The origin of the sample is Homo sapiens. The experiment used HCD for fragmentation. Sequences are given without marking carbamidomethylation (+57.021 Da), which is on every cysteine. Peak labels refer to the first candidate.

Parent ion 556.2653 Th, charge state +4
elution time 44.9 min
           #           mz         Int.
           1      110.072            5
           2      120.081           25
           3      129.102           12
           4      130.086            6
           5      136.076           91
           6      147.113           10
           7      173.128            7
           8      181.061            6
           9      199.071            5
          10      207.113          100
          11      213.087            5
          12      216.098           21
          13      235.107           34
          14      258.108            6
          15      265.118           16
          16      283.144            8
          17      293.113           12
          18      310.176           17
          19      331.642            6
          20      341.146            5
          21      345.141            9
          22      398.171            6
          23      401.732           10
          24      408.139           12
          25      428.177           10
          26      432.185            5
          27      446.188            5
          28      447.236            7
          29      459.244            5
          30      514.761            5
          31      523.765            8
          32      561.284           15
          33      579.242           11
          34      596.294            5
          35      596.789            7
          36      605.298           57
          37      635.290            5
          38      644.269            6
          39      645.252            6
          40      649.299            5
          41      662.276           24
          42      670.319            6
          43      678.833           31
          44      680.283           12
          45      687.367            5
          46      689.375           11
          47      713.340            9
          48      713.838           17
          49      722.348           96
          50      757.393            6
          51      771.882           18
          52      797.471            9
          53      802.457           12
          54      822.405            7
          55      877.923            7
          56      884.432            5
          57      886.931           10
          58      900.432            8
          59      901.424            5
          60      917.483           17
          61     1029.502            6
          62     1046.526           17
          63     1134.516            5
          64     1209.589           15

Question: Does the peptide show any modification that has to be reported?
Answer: The answer is no.

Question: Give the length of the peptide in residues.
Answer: Its length is 18 residues.

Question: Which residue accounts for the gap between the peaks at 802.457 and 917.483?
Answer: Taking the difference yields 115.026, in agreement with aspartate (D), residue mass 115.027.

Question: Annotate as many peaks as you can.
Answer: y1+ 147.113, y2+ 310.176, y3+ 447.236, y5+ 689.375, y6+ 802.457, y6++ 401.732, y7+ 917.483, y7++ 459.244, y8+ 1046.526, y8++ 523.765, y9+ 1209.589, y9++ 605.298, y10++ 678.833, y11++ 722.348, y12++ 771.882, y13++ 822.405, y14++ 886.931, b2+ 235.107, b5+ 579.242, b6+ 680.283, y1-H2O+ 129.102, y1-NH3+ 130.086, y8-NH3+ 1029.502, y8-H2O++ 514.761, y9-H2O++ 596.294, y9-NH3++ 596.789, y10-NH3++ 670.319, y11-H2O++ 713.340, y11-NH3++ 713.838, y14-H2O++ 877.923, b4-H2O+ 432.185, b6-H2O+ 662.276, a2+ 207.113, int(SQ) 216.098, int(QE) 258.108, int(YE-CO) 265.118, int(YE) 293.113, int(SQE) 345.141, int(SFY) 398.171, int(YED) 408.139, int(SQET) 446.188, imm(H) 110.072, imm(F) 120.081, imm(Y) 136.076

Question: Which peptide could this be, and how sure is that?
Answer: AYSQETVSFYEDLKNHYK (0.99)